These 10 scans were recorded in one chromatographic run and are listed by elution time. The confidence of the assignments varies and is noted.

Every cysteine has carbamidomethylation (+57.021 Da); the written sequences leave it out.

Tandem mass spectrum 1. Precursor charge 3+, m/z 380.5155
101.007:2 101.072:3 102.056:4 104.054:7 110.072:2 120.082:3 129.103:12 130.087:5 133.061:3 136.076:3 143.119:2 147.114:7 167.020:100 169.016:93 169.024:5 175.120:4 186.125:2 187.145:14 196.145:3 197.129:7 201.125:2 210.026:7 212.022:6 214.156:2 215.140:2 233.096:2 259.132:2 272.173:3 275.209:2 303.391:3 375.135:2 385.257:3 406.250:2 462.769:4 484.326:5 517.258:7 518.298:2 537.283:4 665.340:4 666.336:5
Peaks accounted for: 102.056 (imm(E)) | 104.054 (imm(M)) | 129.103 (y1-H2O+) | 130.087 (y1-NH3+) | 147.114 (y1+) | 233.096 (a2+) | 275.209 (y2+) | 375.135 (b3+) | 406.250 (y3+) | 666.336 (y5+)
Hits:
1. MENVEMMKK | strong, 90%
Modified residues: none
Calculated mass: 1138.5185 Da
Precursor error: +5.4 ppm
Bonds covered: 5 of 8
Neutral mass: 1138.525 Da
Residues the ladder does not order: M1-N3, E5-M6

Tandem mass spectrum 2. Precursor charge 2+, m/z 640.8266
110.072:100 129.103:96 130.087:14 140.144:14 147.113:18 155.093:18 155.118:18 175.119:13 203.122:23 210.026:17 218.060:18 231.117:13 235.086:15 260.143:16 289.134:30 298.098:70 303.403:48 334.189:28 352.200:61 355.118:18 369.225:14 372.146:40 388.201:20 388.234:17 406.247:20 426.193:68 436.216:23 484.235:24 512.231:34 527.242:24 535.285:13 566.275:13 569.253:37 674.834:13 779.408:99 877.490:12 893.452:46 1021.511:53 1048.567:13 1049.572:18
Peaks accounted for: 175.119 (y1+) | 260.143 (b2+) | 388.201 (b3+) | 436.216 (y4+) | 484.235 (b4-H2O+) | 535.285 (y5+) | 779.408 (y7+) | 893.452 (y8+) | 1021.511 (y9+)
Hits:
1. MKQNPFVSSSR | very strong, 99%
Modified residues: none
Calculated mass: 1279.6343 Da
Precursor error: +3.4 ppm
Bonds covered: 6 of 10
Neutral mass: 1279.639 Da
Residues the ladder does not order: M1-K2, P5-F6

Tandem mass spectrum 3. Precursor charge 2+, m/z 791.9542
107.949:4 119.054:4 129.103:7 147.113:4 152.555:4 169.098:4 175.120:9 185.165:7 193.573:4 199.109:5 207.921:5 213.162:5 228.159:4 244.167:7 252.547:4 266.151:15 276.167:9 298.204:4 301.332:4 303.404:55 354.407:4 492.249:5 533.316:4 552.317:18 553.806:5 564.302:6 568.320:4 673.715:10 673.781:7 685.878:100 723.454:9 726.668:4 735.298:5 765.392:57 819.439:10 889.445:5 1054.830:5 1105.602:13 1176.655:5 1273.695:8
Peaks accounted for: 129.103 (y1-H2O+) | 147.113 (y1+) | 185.165 (a2+) | 213.162 (b2+) | 244.167 (y2+) | 266.151 (int(PPA)) | 492.249 (int(PPAPE)) | 552.317 (y5+) | 685.878 (y14++) | 1105.602 (y11+) | 1273.695 (y13+)
Hits:
1. LVPPAPEGAAKPPNPK | strong, 90%
Modified residues: none
Calculated mass: 1581.8879 Da
Precursor error: +3.8 ppm
Bonds covered: 6 of 15
Neutral mass: 1581.894 Da
Residues the ladder does not order: L1-V2, P4-A5, P6-K11, P12-N14

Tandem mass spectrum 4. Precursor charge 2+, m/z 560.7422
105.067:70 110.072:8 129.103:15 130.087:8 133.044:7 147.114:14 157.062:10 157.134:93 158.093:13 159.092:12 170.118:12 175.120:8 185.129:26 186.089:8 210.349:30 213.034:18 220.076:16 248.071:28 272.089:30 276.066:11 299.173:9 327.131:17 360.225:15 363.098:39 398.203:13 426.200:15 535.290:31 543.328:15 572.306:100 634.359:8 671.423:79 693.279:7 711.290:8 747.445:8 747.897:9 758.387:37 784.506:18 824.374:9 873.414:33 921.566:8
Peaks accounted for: 129.103 (y1-H2O+) | 130.087 (y1-NH3+) | 133.044 (imm(C(cam))) | 147.114 (y1+) | 159.092 (imm(W)) | 220.076 (a2+) | 248.071 (b2+) | 327.131 (int(PDN)) | 360.225 (y3+) | 363.098 (b3+) | 426.200 (int(PDNV)) | 572.306 (y5+) | 758.387 (y6+) | 873.414 (y7+)
Hits:
1. SCDWPDNVK | very strong, 99%
Modified residues: only the fixed ones
Calculated mass: 1119.4655 Da
Precursor error: +3.9 ppm
Bonds covered: 5 of 8
Neutral mass: 1119.470 Da
Residues the ladder does not order: S1-C2, P5-D6, N7-V8

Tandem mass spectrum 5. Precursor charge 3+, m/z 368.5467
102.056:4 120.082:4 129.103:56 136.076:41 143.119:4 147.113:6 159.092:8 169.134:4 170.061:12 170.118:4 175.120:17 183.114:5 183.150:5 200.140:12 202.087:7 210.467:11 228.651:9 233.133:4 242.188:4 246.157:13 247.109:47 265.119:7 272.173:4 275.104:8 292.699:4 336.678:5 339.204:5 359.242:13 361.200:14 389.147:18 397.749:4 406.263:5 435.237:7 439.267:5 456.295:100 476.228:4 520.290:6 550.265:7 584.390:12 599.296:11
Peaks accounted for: 102.056 (a1+) | 136.076 (imm(Y)) | 175.120 (y1+) | 228.651 (y4++) | 242.188 (int(LK)) | 246.157 (y2+) | 265.119 (a2+) | 275.104 (b2-H2O+) | 292.699 (y5++) | 359.242 (y3+) | 389.147 (b3-H2O+) | 397.749 (y7-NH3++) | 406.263 (y7++) | 439.267 (y4-NH3+) | 456.295 (y4+) | 584.390 (y5+)
Hits:
1. EYNLKPLAR | very strong, 99%
Modified residues: none
Calculated mass: 1102.6135 Da
Precursor error: +4.3 ppm
Bonds covered: 6 of 8
Neutral mass: 1102.618 Da
Residues the ladder does not order: E1-Y2, N3-L4

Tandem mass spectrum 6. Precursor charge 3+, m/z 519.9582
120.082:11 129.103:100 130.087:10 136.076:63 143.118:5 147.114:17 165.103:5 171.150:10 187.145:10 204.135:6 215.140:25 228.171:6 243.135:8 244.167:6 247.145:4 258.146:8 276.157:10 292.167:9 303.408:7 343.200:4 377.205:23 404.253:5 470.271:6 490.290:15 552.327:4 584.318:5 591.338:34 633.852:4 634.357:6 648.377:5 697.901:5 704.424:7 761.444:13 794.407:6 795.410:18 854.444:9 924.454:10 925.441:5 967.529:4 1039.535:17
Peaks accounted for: 129.103 (y1-H2O+) | 130.087 (y1-NH3+) | 136.076 (imm(Y)) | 147.114 (y1+) | 187.145 (int(LT-CO)) | 215.140 (int(LT)) | 228.171 (int(KV)) | 258.146 (y2-H2O+) | 276.157 (y2+) | 292.167 (b2+) | 343.200 (int(VKD)) | 377.205 (y3+) | 490.290 (y4+) | 584.318 (y10++) | 591.338 (y5+) | 633.852 (y11++) | 634.357 (b5+) | 697.901 (y12++) | 704.424 (y6+) | 761.444 (y7+) | 854.444 (b7+) | 967.529 (b8+) | 1039.535 (y9+)
Hits:
1. YKVKDYGLTLTEK | very strong, 99%
Modified residues: none
Calculated mass: 1556.8450 Da
Precursor error: +5.0 ppm
Bonds covered: 12 of 12
Neutral mass: 1556.853 Da
Residues the ladder does not order: none

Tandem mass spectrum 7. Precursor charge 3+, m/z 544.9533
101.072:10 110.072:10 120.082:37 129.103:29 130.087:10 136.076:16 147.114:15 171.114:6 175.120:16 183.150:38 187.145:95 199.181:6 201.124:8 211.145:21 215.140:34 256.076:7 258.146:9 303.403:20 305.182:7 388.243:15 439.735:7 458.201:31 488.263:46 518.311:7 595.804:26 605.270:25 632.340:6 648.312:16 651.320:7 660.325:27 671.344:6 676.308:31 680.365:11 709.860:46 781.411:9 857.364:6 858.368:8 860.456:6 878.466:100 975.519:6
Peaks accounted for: 175.120 (y1+) | 187.145 (a2+) | 215.140 (b2+) | 388.243 (y3+) | 595.804 (y11++) | 651.320 (y12-H2O++) | 660.325 (y12++) | 709.860 (y13++)
Hits:
1. TLVESGEMVLADGRR | strong, 90%
Modified residues: none
Calculated mass: 1631.8301 Da
Precursor error: +4.9 ppm
Bonds covered: 5 of 14
Neutral mass: 1631.838 Da
Residues the ladder does not order: T1-L2, S5-D12, G13-R14

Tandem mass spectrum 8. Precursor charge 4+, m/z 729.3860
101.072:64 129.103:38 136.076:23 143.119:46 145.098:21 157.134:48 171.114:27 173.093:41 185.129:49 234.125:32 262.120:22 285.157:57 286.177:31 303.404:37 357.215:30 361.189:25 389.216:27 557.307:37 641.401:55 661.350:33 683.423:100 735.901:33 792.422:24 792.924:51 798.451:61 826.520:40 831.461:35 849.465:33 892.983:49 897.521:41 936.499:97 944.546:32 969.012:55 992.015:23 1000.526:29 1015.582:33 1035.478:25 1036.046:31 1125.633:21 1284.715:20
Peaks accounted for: 101.072 (imm(Q)) | 129.103 (y1-H2O+) | 136.076 (imm(Y)) | 143.119 (a2+) | 145.098 (y3++) | 171.114 (b2+) | 285.157 (b3+) | 361.189 (int(NFV)) | 641.401 (y7+) | 826.520 (y9+) | 969.012 (y20++)
Hits:
1. GINFVVYGQPQGHSAMAMTVGKPAAIAAK | weak, 60%
2. none of these | weak, 40%
Neutral mass: 2913.515 Da

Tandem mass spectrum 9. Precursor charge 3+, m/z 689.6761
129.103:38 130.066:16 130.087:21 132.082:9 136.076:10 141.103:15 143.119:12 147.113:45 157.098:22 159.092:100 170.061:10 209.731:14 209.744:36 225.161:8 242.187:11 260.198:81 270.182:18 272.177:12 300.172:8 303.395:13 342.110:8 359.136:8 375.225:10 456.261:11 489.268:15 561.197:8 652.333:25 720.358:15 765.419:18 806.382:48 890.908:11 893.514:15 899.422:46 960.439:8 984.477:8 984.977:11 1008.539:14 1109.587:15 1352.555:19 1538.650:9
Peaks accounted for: 129.103 (a2+) | 130.087 (y1-NH3+) | 136.076 (imm(Y)) | 147.113 (y1+) | 157.098 (b2+) | 159.092 (imm(W)) | 242.187 (a3+) | 260.198 (y2+) | 270.182 (b3+) | 272.177 (int(IW-CO)) | 300.172 (int(IW)) | 359.136 (int(WGD)) | 375.225 (y3+) | 456.261 (b4+) | 489.268 (y4+) | 652.333 (y5+) | 720.358 (y12++) | 765.419 (y6+) | 806.382 (y14++) | 890.908 (y15-NH3++) | 893.514 (y7+) | 899.422 (y15++) | 984.477 (y17++) | 984.977 (y17++ iso1) | 1008.539 (y8+) | 1109.587 (y9+)
Hits:
1. VGIWGDSDQTDKLYNDIK | very strong, 99%
Modified residues: none
Calculated mass: 2065.9956 Da
Precursor error: +5.2 ppm
Bonds covered: 14 of 17
Neutral mass: 2066.006 Da
Residues the ladder does not order: G5-D6, S7-Q9

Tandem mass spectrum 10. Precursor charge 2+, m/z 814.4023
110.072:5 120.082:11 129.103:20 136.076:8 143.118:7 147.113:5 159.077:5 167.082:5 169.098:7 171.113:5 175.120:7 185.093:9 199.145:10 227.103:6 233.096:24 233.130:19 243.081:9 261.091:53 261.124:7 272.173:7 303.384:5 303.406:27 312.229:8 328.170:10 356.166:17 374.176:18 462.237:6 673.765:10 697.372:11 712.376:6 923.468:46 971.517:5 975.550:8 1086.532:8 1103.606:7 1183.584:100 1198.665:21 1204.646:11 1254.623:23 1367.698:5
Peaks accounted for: 136.076 (imm(Y)) | 169.098 (int(AP)) | 175.120 (y1+) | 227.103 (int(PE)) | 233.096 (a2+) | 233.130 (int(PY-CO)) | 243.081 (b2-H2O+) | 261.091 (b2+) | 261.124 (int(PY)) | 272.173 (y2+) | 356.166 (b3-H2O+) | 374.176 (b3+) | 462.237 (y7++) | 697.372 (y5+) | 923.468 (y7+) | 1086.532 (y8+) | 1183.584 (y9+) | 1254.623 (y10+) | 1367.698 (y11+)
Hits:
1. EMIAPYPEYYVPR | very strong, 99%
Modified residues: none
Calculated mass: 1626.7752 Da
Precursor error: +9.1 ppm
Bonds covered: 8 of 12
Neutral mass: 1626.790 Da
Residues the ladder does not order: E1-M2, P7-E8, Y9-V11

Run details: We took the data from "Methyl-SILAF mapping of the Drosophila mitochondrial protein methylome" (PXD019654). Sample origin: Drosophila melanogaster. Larvae grown on holidic food with light or isotope-labelled serine; total larval proteins reduced, alkylated, trypsin-digested, desalted on C18; LC-MS/MS on Q Exactive HF. The peptides come from proteins digested with trypsin. Precursor fragmentation: HCD.